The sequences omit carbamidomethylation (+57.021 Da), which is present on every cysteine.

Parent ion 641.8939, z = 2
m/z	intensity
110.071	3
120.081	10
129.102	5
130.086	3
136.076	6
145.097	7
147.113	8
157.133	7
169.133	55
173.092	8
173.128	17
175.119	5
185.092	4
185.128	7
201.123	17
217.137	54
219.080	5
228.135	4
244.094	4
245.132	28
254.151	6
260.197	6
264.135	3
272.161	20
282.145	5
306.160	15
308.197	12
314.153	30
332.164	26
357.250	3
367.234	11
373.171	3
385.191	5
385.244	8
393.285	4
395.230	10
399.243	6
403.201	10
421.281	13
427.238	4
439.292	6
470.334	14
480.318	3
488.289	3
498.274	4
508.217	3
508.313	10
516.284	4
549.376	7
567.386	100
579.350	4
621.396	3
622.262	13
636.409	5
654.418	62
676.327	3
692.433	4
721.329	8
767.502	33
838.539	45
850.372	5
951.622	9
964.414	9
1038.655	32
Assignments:
147.113 → y1
260.197 → y2
470.334 → y4
567.386 → y5
654.418 → y6
767.502 → y7
838.539 → y8
951.622 → y9
1038.655 → y10
245.132 → b2
332.164 → b3
516.284 → b5
129.102 → y1-H2O
130.086 → y1-NH3
636.409 → y6-H2O
314.153 → b3-H2O
427.238 → b4-H2O
498.274 → b5-H2O
217.137 → a2
488.289 → a5
157.133 → internal LA-CO
173.128 → internal SL-CO
185.092 → internal SP
185.128 → internal LA
201.123 → internal SL
219.080 → internal MS
254.151 → internal SLA-H2O
264.135 → internal SPP-H2O
272.161 → internal SLA
282.145 → internal SPP
308.197 → internal PPI
385.244 → internal SLAI
395.230 → internal ISPP
403.201 → internal MSLA
421.281 → internal PPII
Suggested sequence: LMSLAISPPIIK (very strong, 99%)
Precursor error: +0.2 ppm
Protein: Adenylate cyclase (GQ588_06550, A0A857DNA1)
Protein positions: 74-85
Neutral mass: 1281.773 Da
Residues whose order the peaks leave open: L1-M2, P9-I10

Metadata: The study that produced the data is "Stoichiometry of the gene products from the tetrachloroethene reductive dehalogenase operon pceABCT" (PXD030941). The sample was obtained from Dehalobacter restrictus. Proteolytic enzyme: trypsin. Note that the data were acquired on Orbitrap Exploris 480 with HCD fragmentation.